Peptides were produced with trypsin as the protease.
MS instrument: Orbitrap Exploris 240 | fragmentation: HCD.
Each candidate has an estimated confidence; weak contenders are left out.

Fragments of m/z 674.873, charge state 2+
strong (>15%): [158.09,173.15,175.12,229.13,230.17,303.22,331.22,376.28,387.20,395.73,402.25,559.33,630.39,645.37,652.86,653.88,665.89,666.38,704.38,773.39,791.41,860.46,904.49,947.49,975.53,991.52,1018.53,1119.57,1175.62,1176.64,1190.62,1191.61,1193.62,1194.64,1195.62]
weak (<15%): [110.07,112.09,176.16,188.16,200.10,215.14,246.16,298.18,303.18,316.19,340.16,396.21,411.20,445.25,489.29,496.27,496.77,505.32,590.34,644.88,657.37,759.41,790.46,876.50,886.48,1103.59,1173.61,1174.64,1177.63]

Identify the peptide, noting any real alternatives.
* [+229.1629]-TASTNSIAQAR 99%

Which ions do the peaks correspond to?
- imm(R-NH3), 112.09
- y1-NH3+, 158.09
- y1+, 175.12
- y2-NH3+, 229.13
- cleaved tag, 230.17
- y2+, 246.16
- a1+, 303.22
- b1+, 331.22
- b2+, 402.25
- y4+, 445.25
- b3+, 489.29
- b4+, 590.34
- y6+, 645.37
- b5+, 704.38
- y7+, 759.41
- b6-H2O+, 773.39
- b6+, 791.41
- y8+, 860.46
- a7+, 876.50
- b7-H2O+, 886.48
- b7+, 904.49
- y9+, 947.49
- b8+, 975.53
- y10+, 1018.53
- b9+, 1103.59